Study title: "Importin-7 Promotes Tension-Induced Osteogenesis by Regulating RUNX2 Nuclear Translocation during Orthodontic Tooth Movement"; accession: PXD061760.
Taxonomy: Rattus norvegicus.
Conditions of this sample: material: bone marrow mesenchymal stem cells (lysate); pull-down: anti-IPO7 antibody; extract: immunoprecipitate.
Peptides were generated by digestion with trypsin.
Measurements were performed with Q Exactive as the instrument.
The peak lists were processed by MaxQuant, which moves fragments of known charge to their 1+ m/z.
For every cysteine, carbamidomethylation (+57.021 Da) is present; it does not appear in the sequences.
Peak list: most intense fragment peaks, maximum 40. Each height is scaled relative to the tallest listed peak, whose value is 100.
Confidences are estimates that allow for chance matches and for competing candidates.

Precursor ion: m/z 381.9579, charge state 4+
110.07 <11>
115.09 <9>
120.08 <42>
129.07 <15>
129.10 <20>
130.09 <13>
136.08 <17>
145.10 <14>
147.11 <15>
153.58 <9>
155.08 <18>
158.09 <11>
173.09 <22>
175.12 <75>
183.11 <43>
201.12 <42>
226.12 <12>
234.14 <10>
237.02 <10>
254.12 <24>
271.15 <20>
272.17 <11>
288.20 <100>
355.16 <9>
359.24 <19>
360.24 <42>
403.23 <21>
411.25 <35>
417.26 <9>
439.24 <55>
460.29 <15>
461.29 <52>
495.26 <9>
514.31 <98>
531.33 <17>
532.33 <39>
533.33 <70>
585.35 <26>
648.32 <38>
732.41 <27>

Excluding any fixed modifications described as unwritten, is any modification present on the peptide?
None.

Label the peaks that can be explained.
175.12 [y1], 417.26 [y3], 514.31 [y4], 585.35 [y5], 732.41 [y6], 495.26 [y9^2+], 271.15 [b2], 439.24 [b4], 158.09 [y1-NH3], 254.12 [b2-NH3], 411.25 [a4], 226.12 [internal APG], 355.16 [internal PGAE], 120.08 [imm. F]

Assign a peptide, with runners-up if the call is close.
NRPAPGAEFAPNKR
Est. probability: 0.99
Close rivals: none found

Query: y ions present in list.
y1, y3, y4, y5, y6 and y9.

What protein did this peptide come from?
Non-POU domain-containing octamer-binding protein (Nono, Q5FVM4), residues 460 to 473; number of other genes with the same peptide: 1.

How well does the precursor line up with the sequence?
A theoretical m/z of 381.9562 puts the error at +4.4 ppm.